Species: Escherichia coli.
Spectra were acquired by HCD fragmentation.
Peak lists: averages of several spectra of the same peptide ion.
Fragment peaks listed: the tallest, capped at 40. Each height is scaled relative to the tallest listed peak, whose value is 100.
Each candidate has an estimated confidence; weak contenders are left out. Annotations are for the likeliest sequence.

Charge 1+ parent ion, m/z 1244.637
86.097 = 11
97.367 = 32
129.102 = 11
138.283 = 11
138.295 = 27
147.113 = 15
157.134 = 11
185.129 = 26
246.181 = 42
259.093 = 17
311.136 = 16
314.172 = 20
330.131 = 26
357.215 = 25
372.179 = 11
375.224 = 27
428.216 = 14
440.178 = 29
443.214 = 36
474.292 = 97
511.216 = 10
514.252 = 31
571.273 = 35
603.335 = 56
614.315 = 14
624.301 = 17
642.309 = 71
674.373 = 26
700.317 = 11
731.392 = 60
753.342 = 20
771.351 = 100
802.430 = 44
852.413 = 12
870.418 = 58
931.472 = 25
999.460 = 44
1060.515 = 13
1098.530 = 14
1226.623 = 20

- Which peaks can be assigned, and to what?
  147.113 y1 +K, 246.181 y2 +V, 375.224 y3 +E, 474.292 y4 +V, 603.335 y5 +E, 674.373 y6 +A, 731.392 y7 +G, 802.430 y8 +A, 931.472 y9 +E, 1060.515 y10 +E, 185.129 b2 +AL, 314.172 b3 +E, 443.214 b4 +E, 514.252 b5 +A, 571.273 b6 +G, 642.309 b7 +A, 771.351 b8 +E, 870.418 b9 +V, 999.460 b10 +E, 1098.530 b11 +V, 129.102 y1-H2O, 357.215 y3-H2O, 624.301 b7-H2O, 753.342 b8-H2O, 852.413 b9-H2O, 157.134 a2, 614.315 a7, 1226.623 parent-H2O, 259.093 EE internal, 330.131 EEA internal, 372.179 LEE internal, 86.097 imm(L/I)

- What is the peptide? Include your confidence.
  ALEEAGAEVEVK
Match confidence: secure, 99%

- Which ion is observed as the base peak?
  m/z 771.351 is b8: the first 8 residues (ALEEAGAE), charge 1+.

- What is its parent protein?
  Large ribosomal subunit protein bL12 (rplL, P0A7K2), residues 110 to 121.

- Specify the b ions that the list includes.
  b2, b3, b4, b5, b6, b7, b8, b9, b10 and b11.